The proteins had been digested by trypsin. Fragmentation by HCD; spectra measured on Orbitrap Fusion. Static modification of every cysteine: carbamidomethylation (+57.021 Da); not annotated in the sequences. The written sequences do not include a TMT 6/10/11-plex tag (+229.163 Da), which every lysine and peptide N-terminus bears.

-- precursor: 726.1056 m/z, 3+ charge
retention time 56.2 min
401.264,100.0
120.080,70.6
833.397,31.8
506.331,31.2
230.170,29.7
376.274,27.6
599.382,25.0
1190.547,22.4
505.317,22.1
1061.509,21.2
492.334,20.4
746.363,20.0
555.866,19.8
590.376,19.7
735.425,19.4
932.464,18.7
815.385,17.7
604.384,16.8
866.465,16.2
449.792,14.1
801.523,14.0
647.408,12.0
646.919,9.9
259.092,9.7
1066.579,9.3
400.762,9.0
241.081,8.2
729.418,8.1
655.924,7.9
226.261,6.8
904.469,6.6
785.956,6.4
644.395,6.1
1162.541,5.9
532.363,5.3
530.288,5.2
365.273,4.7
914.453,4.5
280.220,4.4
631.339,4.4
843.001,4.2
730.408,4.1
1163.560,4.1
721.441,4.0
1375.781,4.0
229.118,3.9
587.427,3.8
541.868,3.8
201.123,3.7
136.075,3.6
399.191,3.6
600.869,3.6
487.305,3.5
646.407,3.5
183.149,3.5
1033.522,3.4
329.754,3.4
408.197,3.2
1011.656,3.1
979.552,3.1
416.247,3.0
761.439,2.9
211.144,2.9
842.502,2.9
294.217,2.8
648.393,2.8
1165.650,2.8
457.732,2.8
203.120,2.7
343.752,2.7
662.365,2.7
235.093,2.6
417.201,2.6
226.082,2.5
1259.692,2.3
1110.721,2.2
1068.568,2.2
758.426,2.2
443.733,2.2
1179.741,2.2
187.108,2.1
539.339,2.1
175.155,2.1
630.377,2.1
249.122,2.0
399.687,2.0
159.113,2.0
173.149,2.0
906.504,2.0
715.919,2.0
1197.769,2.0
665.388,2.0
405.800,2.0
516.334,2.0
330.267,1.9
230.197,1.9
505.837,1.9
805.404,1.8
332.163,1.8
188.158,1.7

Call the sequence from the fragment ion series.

Given a precursor m/z of 726.1056 and a charge of 3+, the neutral mass equals 2175.295 Da.

y series read C-terminus first; origin at water plus a proton (19.018):
y1 376.274: +357.256 = K(+229.16)
y2 505.317: +129.043 = E
y3 604.384: +99.067 = V
y4 735.425: +131.041 = M
y5 866.465: +131.040 = M
y6 979.552: +113.087 = L/I
y7 1066.579: +87.027 = S
y8 1165.650: +99.071 = V
y10 1375.781: +210.131 = perhaps L/I + P (order unknown)
Subtracting the last y ion from MH+: 800.52 = a gap of unknown composition

Reading the b ions from the N-terminus, with a proton (1.007) as the start:
b1 587.427: +586.420 = K(+229.16) with the terminal +229.16
b3 801.523: +214.096 = perhaps D + V (order unknown)
b5 1011.656: +210.133 = perhaps L/I + P (order unknown)
b6 1110.721: +99.065 = V

The steps fix K[214.096 Da][210.133 Da]VSLMMVEK, where a mass stands for residues that they leave open. L = Leu or Ile.

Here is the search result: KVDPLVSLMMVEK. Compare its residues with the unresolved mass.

VD weighs 214.095, for the gap of 214.096.
PL weighs 210.137, for the gap of 210.133.
The whole peptide comes to 2175.298 Da, against 2175.295 measured.

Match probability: 99%
Peak annotations: 159.113 is int VS-CO, 183.149 is int PL-CO, 187.108 is int VS, 201.123 is int SL, 211.144 is int PL, 229.118 is int VE, 230.170 is whole tag, 294.217 is b1²⁺, 332.163 is int SLM, 343.752 is b2²⁺, 376.274 is y1, 401.264 is b3²⁺, 449.792 is b4²⁺, 487.305 is y2-H2O, 505.317 is y2, 506.331 is b5²⁺, 555.866 is b6²⁺, 587.427 is b1, 590.376 is b7-H2O²⁺, 599.382 is b7²⁺, 604.384 is y3, 646.919 is b8-H2O²⁺, 647.408 is b8-NH3²⁺, 655.924 is b8²⁺, 721.441 is b9²⁺, 735.425 is y4, 801.523 is b3, 866.465 is y5, 979.552 is y6, 1011.656 is b5, 1066.579 is y7, 1110.721 is b6, 1165.650 is y8, 1179.741 is b7-H2O, 1375.781 is y10